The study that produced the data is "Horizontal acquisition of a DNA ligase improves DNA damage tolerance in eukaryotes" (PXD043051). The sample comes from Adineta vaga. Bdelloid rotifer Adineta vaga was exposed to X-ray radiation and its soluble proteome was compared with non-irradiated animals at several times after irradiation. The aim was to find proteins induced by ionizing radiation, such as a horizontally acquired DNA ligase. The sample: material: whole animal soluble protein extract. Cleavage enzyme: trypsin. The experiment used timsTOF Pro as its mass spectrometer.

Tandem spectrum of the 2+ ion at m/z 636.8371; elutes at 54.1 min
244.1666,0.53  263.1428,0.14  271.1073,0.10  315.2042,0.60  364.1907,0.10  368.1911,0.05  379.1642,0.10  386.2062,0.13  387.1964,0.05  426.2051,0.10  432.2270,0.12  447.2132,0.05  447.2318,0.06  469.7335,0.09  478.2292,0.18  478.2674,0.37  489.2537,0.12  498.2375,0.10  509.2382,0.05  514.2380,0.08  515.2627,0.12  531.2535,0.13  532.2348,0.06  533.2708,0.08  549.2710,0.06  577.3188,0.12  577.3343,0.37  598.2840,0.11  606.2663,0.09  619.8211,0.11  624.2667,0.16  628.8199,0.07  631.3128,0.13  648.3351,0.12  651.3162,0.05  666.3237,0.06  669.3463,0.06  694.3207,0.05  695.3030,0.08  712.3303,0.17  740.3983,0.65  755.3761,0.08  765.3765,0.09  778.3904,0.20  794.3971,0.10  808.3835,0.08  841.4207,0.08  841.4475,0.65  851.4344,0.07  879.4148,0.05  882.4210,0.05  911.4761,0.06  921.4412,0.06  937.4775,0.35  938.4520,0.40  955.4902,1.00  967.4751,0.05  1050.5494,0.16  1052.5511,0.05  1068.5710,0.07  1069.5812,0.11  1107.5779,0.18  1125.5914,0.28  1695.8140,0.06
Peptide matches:
- FGLNTYVYAPK (confidence 0.99)
Precursor mass error: +3.6 ppm
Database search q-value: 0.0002
Observed mass: 1271.660 Da
Order not shown by the fragments: P10-K11
Fragment ions: 244.1666 y2 +PK, 315.2042 y3 +A, 478.2674 y4 +Y, 577.3343 y5 +V, 740.3983 y6 +Y, 841.4475 y7 +T, 955.4902 y8 +N, 1068.5710 y9 +L, 1125.5914 y10 +G, 432.2270 b4, 533.2708 b5 +T, 937.4775 y8-H2O, 938.4520 y8-NH3, 469.7335 y8-NH3²⁺, 1050.5494 y9-H2O, 1107.5779 y10-H2O, 515.2627 b5-H2O, 778.3904 b7-NH3, 379.1642 internal-NTY, 386.2062 internal-GLNT, 426.2051 internal-YVY, 478.2292 internal-NTYV